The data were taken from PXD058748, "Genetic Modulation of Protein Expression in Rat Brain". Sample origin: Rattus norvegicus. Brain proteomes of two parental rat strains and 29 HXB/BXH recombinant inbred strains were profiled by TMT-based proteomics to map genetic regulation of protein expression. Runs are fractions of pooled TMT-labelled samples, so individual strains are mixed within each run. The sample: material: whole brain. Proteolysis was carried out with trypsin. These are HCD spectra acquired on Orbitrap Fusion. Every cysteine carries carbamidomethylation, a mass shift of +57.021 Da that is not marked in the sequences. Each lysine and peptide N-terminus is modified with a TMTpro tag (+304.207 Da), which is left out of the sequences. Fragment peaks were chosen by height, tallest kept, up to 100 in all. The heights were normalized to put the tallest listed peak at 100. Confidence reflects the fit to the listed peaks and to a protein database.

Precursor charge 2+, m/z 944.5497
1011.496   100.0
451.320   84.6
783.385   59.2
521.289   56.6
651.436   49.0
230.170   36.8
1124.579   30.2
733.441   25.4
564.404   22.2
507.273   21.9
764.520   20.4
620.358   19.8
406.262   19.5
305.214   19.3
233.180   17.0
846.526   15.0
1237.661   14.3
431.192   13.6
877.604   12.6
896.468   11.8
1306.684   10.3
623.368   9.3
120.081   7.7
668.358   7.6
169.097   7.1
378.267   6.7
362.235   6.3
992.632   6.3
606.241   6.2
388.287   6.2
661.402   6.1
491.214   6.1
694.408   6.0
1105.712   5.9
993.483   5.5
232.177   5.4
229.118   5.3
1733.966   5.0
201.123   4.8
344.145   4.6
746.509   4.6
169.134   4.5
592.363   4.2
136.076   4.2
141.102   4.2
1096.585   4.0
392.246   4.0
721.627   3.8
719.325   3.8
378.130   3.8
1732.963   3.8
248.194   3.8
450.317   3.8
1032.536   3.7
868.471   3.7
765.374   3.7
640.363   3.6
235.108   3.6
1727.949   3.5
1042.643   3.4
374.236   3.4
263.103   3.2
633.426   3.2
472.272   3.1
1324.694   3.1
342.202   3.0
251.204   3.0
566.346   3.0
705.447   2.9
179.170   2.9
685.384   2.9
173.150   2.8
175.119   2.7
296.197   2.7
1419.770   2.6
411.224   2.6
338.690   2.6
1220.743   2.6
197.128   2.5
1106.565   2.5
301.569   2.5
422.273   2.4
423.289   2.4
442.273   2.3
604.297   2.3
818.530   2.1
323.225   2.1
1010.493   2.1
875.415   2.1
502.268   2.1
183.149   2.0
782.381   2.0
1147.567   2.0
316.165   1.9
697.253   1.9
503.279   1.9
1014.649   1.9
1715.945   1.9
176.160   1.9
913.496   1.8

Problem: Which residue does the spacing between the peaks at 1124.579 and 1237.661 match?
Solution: A difference of 113.082 is observed; it matches leucine or isoleucine (L/I), residue mass 113.084.

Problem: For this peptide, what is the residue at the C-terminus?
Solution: That is lysine (K).

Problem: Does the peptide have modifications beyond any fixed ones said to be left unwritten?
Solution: None.

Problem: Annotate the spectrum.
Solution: {"451.320": "y1 +K", "564.404": "y2 +L", "651.436": "y3 +S", "764.520": "y4 +I", "877.604": "y5 +I", "992.632": "y6 +D", "1105.712": "y7 +L", "1220.743": "y8 +D", "406.262": "b1 +T", "521.289": "b2 +D", "668.358": "b3 +F", "783.385": "b4 +D", "896.468": "b5 +L", "1011.496": "b6 +D", "1124.579": "b7 +I", "1237.661": "b8 +I", "1324.694": "b9 +S", "633.426": "y3-H2O", "746.509": "y4-H2O", "503.279": "b2-H2O", "765.374": "b4-H2O", "993.483": "b6-H2O", "1106.565": "b7-H2O", "1306.684": "b9-H2O", "1419.770": "b10-H2O", "378.267": "a1", "640.363": "a3", "868.471": "a5", "1096.585": "a7", "201.123": "internal-IS", "229.118": "internal-DL", "235.108": "internal-DF-CO", "263.103": "internal-DF", "342.202": "internal-LDI", "344.145": "internal-DLD", "378.130": "internal-DFD", "491.214": "internal-DFDL", "120.081": "Imm-F", "305.214": "intact tag"}

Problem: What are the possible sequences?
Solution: TDFDLDIISLK
Match probability: 0.99